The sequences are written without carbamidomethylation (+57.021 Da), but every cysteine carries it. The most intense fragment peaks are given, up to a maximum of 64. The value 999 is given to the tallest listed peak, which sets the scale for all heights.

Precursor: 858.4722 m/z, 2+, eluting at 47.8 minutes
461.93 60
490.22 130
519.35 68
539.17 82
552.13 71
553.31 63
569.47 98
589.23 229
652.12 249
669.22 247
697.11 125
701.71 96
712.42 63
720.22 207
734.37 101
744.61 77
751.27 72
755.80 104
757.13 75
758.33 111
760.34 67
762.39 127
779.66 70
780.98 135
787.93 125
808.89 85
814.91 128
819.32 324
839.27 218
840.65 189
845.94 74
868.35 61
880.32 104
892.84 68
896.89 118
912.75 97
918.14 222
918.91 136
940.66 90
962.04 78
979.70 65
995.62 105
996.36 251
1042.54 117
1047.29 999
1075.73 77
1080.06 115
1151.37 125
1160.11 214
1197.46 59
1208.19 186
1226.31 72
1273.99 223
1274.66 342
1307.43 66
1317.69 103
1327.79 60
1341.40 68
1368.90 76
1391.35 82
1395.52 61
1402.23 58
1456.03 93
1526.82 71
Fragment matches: 490.22 y4; 589.23 y5; 720.22 y6; 819.32 y7; 918.14 y8; 1047.29 y9; 1274.66 y11; 701.71 y12 2+; 758.33 y13 2+; 808.89 y14 2+; 669.22 b6; 996.36 b9; 1341.40 b12; 539.17 b5-NH3; 652.12 b6-NH3; 880.32 b8-NH3
Leading candidate: VTIQNLEVVMVDVEK
Certainty: 99%
Modifications: none; Formula: C75H130N18O25S; Monoisotopic mass: 1714.9175 Da; Explained intensity: 44%; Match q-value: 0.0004; Source protein: Large ribosomal subunit protein uL3 (rplC, A0A2T5IPA3); Measured neutral mass: 1714.930 Da

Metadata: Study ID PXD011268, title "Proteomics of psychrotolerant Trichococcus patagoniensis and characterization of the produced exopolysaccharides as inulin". Sample: Trichococcus patagoniensis. Conditions of this sample: strain: DSM 18806T; material: cells; treatment: growth at 30 °C; extract: French press lysate, in-gel tryptic digest; fraction: gel slice c. Enzyme used for proteolysis: trypsin. Recorded with CID fragmentation (instrument: LTQ Orbitrap). MS2 resolution: low (0.5 m/z tolerance).